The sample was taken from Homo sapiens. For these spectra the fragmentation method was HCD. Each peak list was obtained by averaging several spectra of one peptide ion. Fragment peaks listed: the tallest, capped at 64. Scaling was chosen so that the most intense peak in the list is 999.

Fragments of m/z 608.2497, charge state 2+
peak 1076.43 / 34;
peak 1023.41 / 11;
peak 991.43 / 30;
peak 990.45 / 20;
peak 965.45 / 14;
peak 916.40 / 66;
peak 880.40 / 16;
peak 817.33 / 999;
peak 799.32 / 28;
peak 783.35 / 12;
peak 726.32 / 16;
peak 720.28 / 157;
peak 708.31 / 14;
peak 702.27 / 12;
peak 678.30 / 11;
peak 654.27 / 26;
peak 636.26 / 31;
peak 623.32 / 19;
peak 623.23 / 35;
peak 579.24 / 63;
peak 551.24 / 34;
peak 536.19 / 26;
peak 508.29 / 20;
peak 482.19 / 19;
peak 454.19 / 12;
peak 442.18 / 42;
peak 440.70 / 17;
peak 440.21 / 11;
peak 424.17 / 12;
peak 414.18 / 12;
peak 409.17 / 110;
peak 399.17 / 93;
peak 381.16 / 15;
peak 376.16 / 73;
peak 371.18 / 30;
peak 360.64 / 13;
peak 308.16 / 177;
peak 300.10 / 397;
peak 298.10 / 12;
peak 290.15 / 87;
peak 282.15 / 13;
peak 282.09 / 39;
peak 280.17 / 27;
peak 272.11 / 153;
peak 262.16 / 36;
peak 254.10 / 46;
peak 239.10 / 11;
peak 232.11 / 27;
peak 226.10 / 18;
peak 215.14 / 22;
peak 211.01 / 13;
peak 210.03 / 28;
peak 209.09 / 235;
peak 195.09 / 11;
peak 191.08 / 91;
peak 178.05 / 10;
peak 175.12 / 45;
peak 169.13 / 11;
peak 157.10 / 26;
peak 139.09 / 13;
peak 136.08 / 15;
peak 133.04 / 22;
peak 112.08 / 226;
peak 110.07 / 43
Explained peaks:
239.10,y2 +GY
376.16,y3 +H
536.19,y4 +C(+57.02)
623.23,y5 +S
720.28,y6 +P
360.64,y6^2+
817.33,y7 +P
409.17,y7^2+
916.40,y8 +V
1076.43,y9 +C(+57.02)
300.10,b2 +(+42.01)-PC(+57.02)
399.17,b3 +V
702.27,y6-H2O
799.32,y7-H2O
282.09,b2-H2O
381.16,b3-H2O
112.08,a1
272.11,a2
371.18,a3
195.09,HG internal
282.15,PPS internal
298.10,C(+57.02)H internal
442.18,PPSC(+57.02) internal
482.19,PSC(+57.02)H internal
579.24,PPSC(+57.02)H internal
636.26,PPSC(+57.02)HG internal
110.07,H immonium
133.04,C(cam) immonium
136.08,Y immonium
Best candidate: (+42.01)-PC(+57.02)VPPSC(+57.02)HGY
Estimated probability: 99%
Competing matches: -
Matched intensity: 70% | Backbone bonds with an ion: 8 of 9 | Residues the ladder does not order: G9-Y10